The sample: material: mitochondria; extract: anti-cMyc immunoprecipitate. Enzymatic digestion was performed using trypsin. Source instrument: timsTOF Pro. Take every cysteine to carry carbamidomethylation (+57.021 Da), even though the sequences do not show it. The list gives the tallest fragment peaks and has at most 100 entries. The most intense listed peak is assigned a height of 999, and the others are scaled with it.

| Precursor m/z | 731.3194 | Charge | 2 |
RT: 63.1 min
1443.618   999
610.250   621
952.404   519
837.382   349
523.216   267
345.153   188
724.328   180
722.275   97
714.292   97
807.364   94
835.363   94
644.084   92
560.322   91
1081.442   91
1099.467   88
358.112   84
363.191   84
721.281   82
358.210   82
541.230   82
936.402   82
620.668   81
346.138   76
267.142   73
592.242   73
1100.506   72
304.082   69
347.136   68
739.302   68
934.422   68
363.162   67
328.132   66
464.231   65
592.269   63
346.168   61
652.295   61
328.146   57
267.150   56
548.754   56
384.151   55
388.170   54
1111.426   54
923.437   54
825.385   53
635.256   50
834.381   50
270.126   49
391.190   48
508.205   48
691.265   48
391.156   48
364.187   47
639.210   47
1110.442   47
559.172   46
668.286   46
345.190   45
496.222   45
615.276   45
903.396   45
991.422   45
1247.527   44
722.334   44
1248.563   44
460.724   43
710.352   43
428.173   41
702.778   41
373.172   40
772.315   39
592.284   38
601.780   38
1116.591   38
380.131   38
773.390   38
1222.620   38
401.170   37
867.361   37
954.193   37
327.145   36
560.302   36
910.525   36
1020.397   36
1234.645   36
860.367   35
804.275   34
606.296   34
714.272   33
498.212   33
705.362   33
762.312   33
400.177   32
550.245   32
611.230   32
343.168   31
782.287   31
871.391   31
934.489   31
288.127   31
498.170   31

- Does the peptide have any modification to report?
  No, none to report.

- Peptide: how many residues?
  The peptide is 12 residues long.

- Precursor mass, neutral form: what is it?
  1460.624 Da, which is the difference m/z − 1.00728 multiplied by 2.

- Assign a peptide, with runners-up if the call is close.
  QSFFDNISCESK [0.99]

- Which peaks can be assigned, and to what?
  b3-H2O at 345.153, b3-NH3 at 346.138, b3 at 363.162, y3 at 363.191, y4 at 523.216, y9-H2O++ at 541.230, y9++ at 550.245, y5-H2O at 592.242, y5 at 610.250, b6-H2O at 721.281, b6-NH3 at 722.275, b6 at 739.302, b7-H2O at 834.381, b7-NH3 at 835.363, y7 at 837.382, y8 at 952.404, b9-H2O at 1081.442, b9 at 1099.467